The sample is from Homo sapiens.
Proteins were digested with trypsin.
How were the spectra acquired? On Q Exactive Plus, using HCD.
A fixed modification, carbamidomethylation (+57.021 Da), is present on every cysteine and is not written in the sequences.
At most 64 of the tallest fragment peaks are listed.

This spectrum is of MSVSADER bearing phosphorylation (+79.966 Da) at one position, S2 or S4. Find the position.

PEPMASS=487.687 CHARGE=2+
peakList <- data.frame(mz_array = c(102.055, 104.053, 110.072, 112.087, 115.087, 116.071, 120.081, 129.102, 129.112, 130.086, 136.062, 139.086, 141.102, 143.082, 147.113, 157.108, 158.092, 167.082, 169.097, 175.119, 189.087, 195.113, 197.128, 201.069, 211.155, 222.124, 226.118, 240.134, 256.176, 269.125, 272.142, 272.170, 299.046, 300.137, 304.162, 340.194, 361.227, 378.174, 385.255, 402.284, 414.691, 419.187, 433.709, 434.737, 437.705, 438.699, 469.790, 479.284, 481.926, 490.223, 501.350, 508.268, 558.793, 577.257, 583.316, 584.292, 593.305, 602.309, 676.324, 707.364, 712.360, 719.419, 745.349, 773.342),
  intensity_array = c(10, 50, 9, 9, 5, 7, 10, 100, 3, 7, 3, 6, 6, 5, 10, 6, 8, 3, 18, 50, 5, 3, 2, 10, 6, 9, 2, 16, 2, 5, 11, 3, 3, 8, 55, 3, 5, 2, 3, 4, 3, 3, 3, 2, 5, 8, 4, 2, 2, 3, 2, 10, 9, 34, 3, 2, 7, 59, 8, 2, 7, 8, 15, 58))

Judged by b2 at 299.046, y5 at 577.257 and y6 at 676.324, the fit is to S2 and not to S4. site: S2 | peptide: MS[+79.9663]VSADER.

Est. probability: 99%
Peak assignments: y2 (304.16), imm(M) (104.05), y1 (175.12), y5 (577.26), y7-H3PO4 (745.35), imm(E) (102.06), b2-H3PO4 (201.07), imm(R-NH3) (112.09), y6 (676.32), b3-H3PO4 (300.14), y1-NH3 (158.09), p-H3PO4²⁺ (438.70), y1-H2O (157.11), imm(R) (129.11), y4 (490.22), b2 (299.05), y3 (419.19)